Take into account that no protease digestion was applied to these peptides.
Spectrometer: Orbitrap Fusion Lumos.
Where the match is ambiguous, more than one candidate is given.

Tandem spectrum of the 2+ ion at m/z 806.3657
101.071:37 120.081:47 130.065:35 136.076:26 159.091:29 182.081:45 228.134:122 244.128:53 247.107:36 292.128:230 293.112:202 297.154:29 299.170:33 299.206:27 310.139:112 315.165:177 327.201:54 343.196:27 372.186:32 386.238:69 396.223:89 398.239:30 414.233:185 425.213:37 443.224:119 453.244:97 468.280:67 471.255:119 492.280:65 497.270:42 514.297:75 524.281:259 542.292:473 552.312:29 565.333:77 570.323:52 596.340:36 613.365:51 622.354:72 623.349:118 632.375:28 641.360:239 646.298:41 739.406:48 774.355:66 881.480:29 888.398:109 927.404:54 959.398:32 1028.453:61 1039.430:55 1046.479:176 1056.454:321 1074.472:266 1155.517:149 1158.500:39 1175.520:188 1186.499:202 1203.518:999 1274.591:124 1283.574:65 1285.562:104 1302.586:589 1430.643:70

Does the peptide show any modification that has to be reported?
No.

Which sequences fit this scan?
{"FPYTHQNWEVQY": 0.99}

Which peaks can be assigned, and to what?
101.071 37 imm Q
120.081 47 imm F
130.065 35 n/a
136.076 26 imm Y
159.091 29 imm W
182.081 45 y1
228.134 122 int VQ
244.128 53 n/a
247.107 36 n/a
292.128 230 y2-H2O
293.112 202 y2-NH3
297.154 29 n/a
299.170 33 n/a
299.206 27 n/a
310.139 112 y2
315.165 177 n/a
327.201 54 n/a
343.196 27 n/a
372.186 32 n/a
386.238 69 n/a
396.223 89 n/a
398.239 30 n/a
414.233 185 n/a
425.213 37 n/a
443.224 119 n/a
453.244 97 n/a
468.280 67 n/a
471.255 119 n/a
492.280 65 n/a
497.270 42 n/a
514.297 75 n/a
524.281 259 n/a
542.292 473 n/a
552.312 29 n/a
565.333 77 n/a
570.323 52 n/a
596.340 36 n/a
613.365 51 n/a
622.354 72 n/a
623.349 118 n/a
632.375 28 n/a
641.360 239 n/a
646.298 41 b5
739.406 48 n/a
774.355 66 b6
881.480 29 n/a
888.398 109 b7
927.404 54 n/a
959.398 32 n/a
1028.453 61 n/a
1039.430 55 n/a
1046.479 176 a8
1056.454 321 n/a
1074.472 266 b8
1155.517 149 n/a
1158.500 39 n/a
1175.520 188 a9
1186.499 202 b9-NH3
1203.518 999 b9
1274.591 124 a10
1283.574 65 n/a
1285.562 104 b10-NH3
1302.586 589 b10
1430.643 70 b11